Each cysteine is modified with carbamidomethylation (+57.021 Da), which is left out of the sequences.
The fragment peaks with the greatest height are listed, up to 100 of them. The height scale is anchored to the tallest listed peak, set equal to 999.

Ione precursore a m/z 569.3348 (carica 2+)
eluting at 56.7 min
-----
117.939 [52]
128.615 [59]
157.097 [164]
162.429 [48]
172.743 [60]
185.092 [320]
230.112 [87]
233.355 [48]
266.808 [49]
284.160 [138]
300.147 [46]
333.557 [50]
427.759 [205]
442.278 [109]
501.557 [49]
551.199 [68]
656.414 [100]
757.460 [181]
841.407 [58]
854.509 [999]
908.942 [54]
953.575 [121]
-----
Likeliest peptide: SPVPTTLPGLR (prob. 99%)
Mods: none | Error: -0.3 ppm | Intensity explained: 76% | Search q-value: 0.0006 | From protein: Tensin-2 (TNS2, Q63HR2) | Location: 1003-1013 | Species: Homo sapiens | Precursor neutral mass: 1136.655 Da | Order not shown by the fragments: S1-P2, T6-L7, P8-R11
Peak annotations:
* 854.509 = y8
* 185.092 = b2
* 427.759 = y8++
* 757.460 = y7
* 157.097 = a2
* 284.160 = b3
* 953.575 = y9
* 442.278 = y4
* 656.414 = y6

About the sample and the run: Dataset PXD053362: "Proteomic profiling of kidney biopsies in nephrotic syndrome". The sample was prepared from Homo sapiens. Conditions of this sample: material: laser-microdissected kidney biopsy tissue (FFPE); clinical group: idiopathic nephrotic syndrome. The peptides come from proteins digested with trypsin. Acquisition details: instrument Orbitrap Exploris 480, fragmentation HCD.